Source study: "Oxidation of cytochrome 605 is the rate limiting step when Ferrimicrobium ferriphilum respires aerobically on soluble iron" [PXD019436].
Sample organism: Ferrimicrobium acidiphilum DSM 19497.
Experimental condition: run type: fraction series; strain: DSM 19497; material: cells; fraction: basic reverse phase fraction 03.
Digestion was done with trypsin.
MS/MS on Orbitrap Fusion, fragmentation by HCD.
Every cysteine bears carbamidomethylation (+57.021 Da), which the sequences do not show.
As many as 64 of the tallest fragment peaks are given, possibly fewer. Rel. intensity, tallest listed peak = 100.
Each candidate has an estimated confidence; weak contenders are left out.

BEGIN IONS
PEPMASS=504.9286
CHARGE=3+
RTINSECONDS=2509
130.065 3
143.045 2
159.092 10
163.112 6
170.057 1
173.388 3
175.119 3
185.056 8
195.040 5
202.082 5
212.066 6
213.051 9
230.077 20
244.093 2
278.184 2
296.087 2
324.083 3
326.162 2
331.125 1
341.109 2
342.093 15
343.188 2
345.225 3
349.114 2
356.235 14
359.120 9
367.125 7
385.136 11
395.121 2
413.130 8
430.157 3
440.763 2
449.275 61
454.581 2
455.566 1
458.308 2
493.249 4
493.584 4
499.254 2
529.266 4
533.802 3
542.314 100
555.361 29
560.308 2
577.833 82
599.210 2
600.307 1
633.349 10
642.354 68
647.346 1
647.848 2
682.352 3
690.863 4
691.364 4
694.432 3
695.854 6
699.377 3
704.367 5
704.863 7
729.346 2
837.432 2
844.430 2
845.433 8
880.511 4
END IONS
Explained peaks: 159.092 -> imm W, 175.119 -> y1, 202.082 -> a2, 212.066 -> b2-H2O, 213.051 -> b2-NH3, 230.077 -> b2, 244.093 -> int. NE, 278.184 -> y5²⁺, 331.125 -> a3, 341.109 -> b3-H2O, 342.093 -> b3-NH3, 343.188 -> int. WR, 345.225 -> y3, 356.235 -> y6²⁺, 359.120 -> b3, 413.130 -> b4-NH3, 430.157 -> b4, 440.763 -> y7-NH3²⁺, 449.275 -> y7²⁺, 458.308 -> y4, 499.254 -> precursor-NH3³⁺, 529.266 -> int. WWR, 533.802 -> y8-NH3²⁺, 542.314 -> y8²⁺, 555.361 -> y5, 577.833 -> y9²⁺, 599.210 -> b5-NH3, 600.307 -> int. AWWR, 633.349 -> y10-H2O²⁺, 642.354 -> y10²⁺, 690.863 -> y11-NH3²⁺, 691.364 -> y11-NH3²⁺ iso1, 694.432 -> y6-NH3, 699.377 -> y11²⁺, 880.511 -> y7-NH3
Potential peptides:
  DNEAWWRPLLGR 0.99
Modified residues: none
Chemical formula: C69H101N21O18
Calculated mass: 1511.7633 Da
Share of listed intensity explained: 82%
Bond coverage: 10 of 11
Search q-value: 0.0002
Protein: dTDP-glucose 4,6-dehydratase (rffG1, A0A0D8FY04)
Position in protein: 313-324
Species: Ferrimicrobium acidiphilum
Measured neutral mass: 1511.764 Da
Order taken from the database: L10-G11